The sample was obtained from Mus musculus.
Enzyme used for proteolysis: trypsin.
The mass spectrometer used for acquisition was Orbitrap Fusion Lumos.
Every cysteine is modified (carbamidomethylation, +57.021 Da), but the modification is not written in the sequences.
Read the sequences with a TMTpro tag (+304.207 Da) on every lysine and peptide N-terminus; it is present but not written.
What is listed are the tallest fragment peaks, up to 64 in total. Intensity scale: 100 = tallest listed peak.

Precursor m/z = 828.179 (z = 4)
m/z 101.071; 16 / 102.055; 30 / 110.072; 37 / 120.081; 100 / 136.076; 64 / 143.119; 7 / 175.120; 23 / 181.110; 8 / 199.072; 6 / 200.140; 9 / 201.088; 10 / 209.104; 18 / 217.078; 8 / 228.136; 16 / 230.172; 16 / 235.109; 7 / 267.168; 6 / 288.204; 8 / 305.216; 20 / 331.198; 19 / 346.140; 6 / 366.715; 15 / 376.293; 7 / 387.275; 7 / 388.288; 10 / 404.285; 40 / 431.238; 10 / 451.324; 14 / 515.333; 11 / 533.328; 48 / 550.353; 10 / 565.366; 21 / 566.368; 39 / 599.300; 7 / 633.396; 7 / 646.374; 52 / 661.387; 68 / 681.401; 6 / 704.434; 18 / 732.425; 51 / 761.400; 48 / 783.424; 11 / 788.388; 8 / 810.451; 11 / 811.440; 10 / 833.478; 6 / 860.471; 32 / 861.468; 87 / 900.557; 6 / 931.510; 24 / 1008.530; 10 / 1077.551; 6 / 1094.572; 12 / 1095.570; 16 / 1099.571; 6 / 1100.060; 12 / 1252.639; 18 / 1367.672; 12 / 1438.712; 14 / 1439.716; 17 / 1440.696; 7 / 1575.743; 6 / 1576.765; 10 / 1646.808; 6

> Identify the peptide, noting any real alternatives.
VEQAEFSELNLVAHADGTYAVDMQVLR
How sure: 99%

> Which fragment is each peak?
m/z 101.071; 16 immonium Q / 102.055; 30 immonium E / 110.072; 37 immonium H / 120.081; 100 immonium F / 136.076; 64 immonium Y / 143.119; 7 ? / 175.120; 23 y1 / 181.110; 8 int(AH-CO) / 199.072; 6 ? / 200.140; 9 int(LN-CO) / 201.088; 10 int(AE) / 209.104; 18 int(AH) / 217.078; 8 ? / 228.136; 16 int(LN) / 230.172; 16 ? / 235.109; 7 int(FS) / 267.168; 6 ? / 288.204; 8 y2 / 305.216; 20 whole tag / 331.198; 19 ? / 346.140; 6 ? / 366.715; 15 ? / 376.293; 7 a1 / 387.275; 7 y3 / 388.288; 10 ? / 404.285; 40 b1 / 431.238; 10 ? / 451.324; 14 ? / 515.333; 11 y4 / 533.328; 48 b2 / 550.353; 10 ? / 565.366; 21 ? / 566.368; 39 ? / 599.300; 7 ? / 633.396; 7 a3 / 646.374; 52 y5 / 661.387; 68 b3 / 681.401; 6 ? / 704.434; 18 a4 / 732.425; 51 b4 / 761.400; 48 y6 / 783.424; 11 ? / 788.388; 8 y14^2 / 810.451; 11 ? / 811.440; 10 ? / 833.478; 6 a5 / 860.471; 32 y7 / 861.468; 87 b5 / 900.557; 6 ? / 931.510; 24 y8 / 1008.530; 10 b6 / 1077.551; 6 b7-H2O / 1094.572; 12 y9 / 1095.570; 16 b7 / 1099.571; 6 b18-H2O^2 / 1100.060; 12 b18-NH3^2 / 1252.639; 18 y11 / 1367.672; 12 y12 / 1438.712; 14 y13 / 1439.716; 17 y13+i / 1440.696; 7 ? / 1575.743; 6 ? / 1576.765; 10 ? / 1646.808; 6 y15

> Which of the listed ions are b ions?
b1, b2, b3, b4, b5, b6 and b7.

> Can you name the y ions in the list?
y1, y2, y3, y4, y5, y6, y7, y8, y9, y11, y12, y13, y14 and y15.

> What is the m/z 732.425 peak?
You are looking at b4 at m/z 732.425, which corresponds to the first 4 residues (VEQA), charge 1+.